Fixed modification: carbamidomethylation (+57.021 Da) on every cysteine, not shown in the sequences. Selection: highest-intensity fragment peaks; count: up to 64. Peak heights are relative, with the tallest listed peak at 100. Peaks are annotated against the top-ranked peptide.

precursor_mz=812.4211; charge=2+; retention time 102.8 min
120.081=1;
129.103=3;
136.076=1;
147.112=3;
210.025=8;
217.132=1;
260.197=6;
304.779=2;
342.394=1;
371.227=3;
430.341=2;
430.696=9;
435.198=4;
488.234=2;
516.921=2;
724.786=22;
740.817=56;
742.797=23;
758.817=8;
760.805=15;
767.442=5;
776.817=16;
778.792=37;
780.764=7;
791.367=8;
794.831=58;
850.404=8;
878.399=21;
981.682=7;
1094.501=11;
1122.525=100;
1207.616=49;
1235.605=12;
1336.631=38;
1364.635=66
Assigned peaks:
b9	1122.53
b11	1364.64
a10	1207.62
b7	878.40
b10	1235.61
b7-H2O(2+)	430.70
a7	850.40
b6	791.37
y2	260.20
b3	435.20
y1	147.11
y1-H2O	129.10
y3-H2O	371.23
b8(2+)	488.23
imm. Y	136.08
imm. F	120.08
Match: RYDLENSPFIELK
Estimated confidence: 99%
Other candidates: none close
Modifications: none | Molecular formula: C74H114N18O23 | Calculated mass: 1622.8304 Da | Error: -1.7 ppm | Matched intensity: 48% | Bonds covered: 8 of 12 | Source protein: Phospholipid/glycerol acyltransferase domain-containing protein (CHLRE_05g248150v5, A0A2K3DS05) | Location: 17-29 | Precursor neutral mass: 1622.828 Da

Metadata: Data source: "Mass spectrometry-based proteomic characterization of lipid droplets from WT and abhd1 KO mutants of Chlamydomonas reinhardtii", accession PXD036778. Derived from Chlamydomonas reinhardtii. The sample: material: isolated lipid droplets; treatment: nitrogen starvation; genotype: abhd1-2 knockout. Cleavage enzyme: trypsin. The instrument was Q Exactive HF.